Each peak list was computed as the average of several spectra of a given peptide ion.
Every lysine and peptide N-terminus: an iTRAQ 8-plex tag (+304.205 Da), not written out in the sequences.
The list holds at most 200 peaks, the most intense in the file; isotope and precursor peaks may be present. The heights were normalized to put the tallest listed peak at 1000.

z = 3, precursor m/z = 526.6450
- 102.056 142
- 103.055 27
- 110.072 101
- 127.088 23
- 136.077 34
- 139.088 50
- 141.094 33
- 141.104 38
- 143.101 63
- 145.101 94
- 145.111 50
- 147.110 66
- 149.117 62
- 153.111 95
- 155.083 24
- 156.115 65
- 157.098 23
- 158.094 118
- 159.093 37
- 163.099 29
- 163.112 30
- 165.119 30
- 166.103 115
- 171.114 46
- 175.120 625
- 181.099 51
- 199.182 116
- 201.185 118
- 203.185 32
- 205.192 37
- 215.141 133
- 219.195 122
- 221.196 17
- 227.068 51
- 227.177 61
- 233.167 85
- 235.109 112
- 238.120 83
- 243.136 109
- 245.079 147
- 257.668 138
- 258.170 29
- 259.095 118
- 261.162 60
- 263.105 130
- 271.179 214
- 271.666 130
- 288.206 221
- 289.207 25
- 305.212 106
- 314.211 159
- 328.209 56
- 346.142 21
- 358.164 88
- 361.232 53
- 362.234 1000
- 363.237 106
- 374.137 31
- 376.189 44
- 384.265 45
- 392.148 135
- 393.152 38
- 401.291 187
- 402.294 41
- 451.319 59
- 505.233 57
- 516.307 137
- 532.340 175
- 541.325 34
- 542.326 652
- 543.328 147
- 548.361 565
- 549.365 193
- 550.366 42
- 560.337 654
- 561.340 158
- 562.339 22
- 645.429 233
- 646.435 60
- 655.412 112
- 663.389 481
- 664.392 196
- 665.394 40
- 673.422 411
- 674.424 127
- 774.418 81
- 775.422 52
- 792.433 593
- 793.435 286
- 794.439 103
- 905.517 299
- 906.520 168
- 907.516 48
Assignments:
| m/z | ion |
|---|---|
| 362.234 | b1 |
| 560.337 | b3 |
| 542.326 | b3-H2O |
| 175.120 | y1 |
| 792.433 | y6 |
| 548.361 | y4 |
| 663.389 | y5 |
| 673.422 | b4 |
| 905.517 | y7 |
| 793.435 | y6 isotope |
| 645.429 | a4 |
| 288.206 | y2 |
| 271.179 | y2-NH3 |
| 664.392 | y5 isotope |
| 549.365 | y4 isotope |
| 401.291 | y3 |
| 532.340 | a3 |
| 906.520 | y7 isotope |
| 561.340 | b3 isotope |
| 543.328 | b3-H2O isotope |
| 245.079 | int ED |
| 102.056 | immonium E |
| 392.148 | int EDF |
| 215.141 | int TL |
| 263.105 | int DF |
| 674.424 | b4 isotope |
| 158.094 | y1-NH3 |
| 199.182 | int LL-CO |
| 655.412 | b4-H2O |
| 235.109 | int DF-CO |
| 243.136 | int LE |
| 305.212 | whole tag |
| 363.237 | b1 isotope |
| 794.439 | y6 2nd isotope |
| 358.164 | int LED |
| 233.167 | int FI-CO |
| 774.418 | y6-H2O |
| 227.177 | int LL |
| 646.435 | a4 isotope |
| 261.162 | int FI |
| 505.233 | int LEDF |
| 775.422 | y6-H2O isotope |
| 227.068 | int ED-H2O |
| 907.516 | y7 2nd isotope |
| 384.265 | y3-NH3 |
| 376.189 | int DFI |
| 550.366 | y4 2nd isotope |
| 402.294 | y3 isotope |
| 665.394 | y5 2nd isotope |
| 393.152 | int EDF isotope |
| 374.137 | int EDF-H2O |
| 289.207 | y2 isotope |
| 562.339 | b3 2nd isotope |
Leading candidate: GPTLLEDFILR (99%)
PTMs: only the fixed ones
Calculated mass: 1576.9131 Da
Backbone bonds with an ion: 9 of 10
Protein match: Catalase HPII (katE, P21179)
Position in protein: 101-111
Species: Escherichia coli
Residues whose order the peaks leave open: P2-T3

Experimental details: Taxon: Escherichia coli. These are HCD spectra.